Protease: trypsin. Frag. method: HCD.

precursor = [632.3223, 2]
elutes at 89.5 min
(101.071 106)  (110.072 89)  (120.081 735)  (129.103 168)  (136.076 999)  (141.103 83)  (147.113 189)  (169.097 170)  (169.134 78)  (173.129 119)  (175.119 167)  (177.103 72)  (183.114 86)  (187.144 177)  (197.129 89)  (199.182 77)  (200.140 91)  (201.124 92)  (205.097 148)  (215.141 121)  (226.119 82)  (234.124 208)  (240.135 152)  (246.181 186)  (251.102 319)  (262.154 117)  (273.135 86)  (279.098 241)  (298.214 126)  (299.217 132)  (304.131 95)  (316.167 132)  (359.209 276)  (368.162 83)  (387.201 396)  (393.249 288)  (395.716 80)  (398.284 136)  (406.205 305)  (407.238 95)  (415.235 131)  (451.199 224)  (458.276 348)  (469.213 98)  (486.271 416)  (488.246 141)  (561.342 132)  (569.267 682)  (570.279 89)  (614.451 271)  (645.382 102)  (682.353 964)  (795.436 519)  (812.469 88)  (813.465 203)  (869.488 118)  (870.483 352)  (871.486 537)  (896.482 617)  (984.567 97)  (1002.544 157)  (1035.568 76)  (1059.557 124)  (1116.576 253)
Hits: {"FGYTILYGSSR": "secure"}
PTMs: none; Chemical formula: C59H86N14O17; Calculated monoisotopic mass: 1262.6295 Da; Precursor mass error: +0.4 ppm; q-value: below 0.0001; Observed mass: 1262.630 Da; Stretches of unproven order: G8-S9
Peak identities:
(101.071 106)[unassigned]  (110.072 89)[unassigned]  (120.081 735)[Imm-F]  (129.103 168)[unassigned]  (136.076 999)[Imm-Y]  (141.103 83)[unassigned]  (147.113 189)[unassigned]  (169.097 170)[unassigned]  (169.134 78)[unassigned]  (173.129 119)[unassigned]  (175.119 167)[y1]  (177.103 72)[a2]  (183.114 86)[unassigned]  (187.144 177)[int. TI-CO]  (197.129 89)[int. TI-H2O]  (199.182 77)[unassigned]  (200.140 91)[unassigned]  (201.124 92)[unassigned]  (205.097 148)[b2]  (215.141 121)[int. TI]  (226.119 82)[unassigned]  (234.124 208)[unassigned]  (240.135 152)[unassigned]  (246.181 186)[unassigned]  (251.102 319)[unassigned]  (262.154 117)[y2]  (273.135 86)[unassigned]  (279.098 241)[unassigned]  (298.214 126)[unassigned]  (299.217 132)[unassigned]  (304.131 95)[unassigned]  (316.167 132)[unassigned]  (359.209 276)[unassigned]  (368.162 83)[b3]  (387.201 396)[unassigned]  (393.249 288)[unassigned]  (395.716 80)[unassigned]  (398.284 136)[unassigned]  (406.205 305)[y4]  (407.238 95)[unassigned]  (415.235 131)[unassigned]  (451.199 224)[b4-H2O]  (458.276 348)[unassigned]  (469.213 98)[b4]  (486.271 416)[unassigned]  (488.246 141)[unassigned]  (561.342 132)[unassigned]  (569.267 682)[y5]  (570.279 89)[unassigned]  (614.451 271)[unassigned]  (645.382 102)[unassigned]  (682.353 964)[y6]  (795.436 519)[y7]  (812.469 88)[unassigned]  (813.465 203)[unassigned]  (869.488 118)[unassigned]  (870.483 352)[unassigned]  (871.486 537)[unassigned]  (896.482 617)[y8]  (984.567 97)[unassigned]  (1002.544 157)[unassigned]  (1035.568 76)[unassigned]  (1059.557 124)[y9]  (1116.576 253)[y10]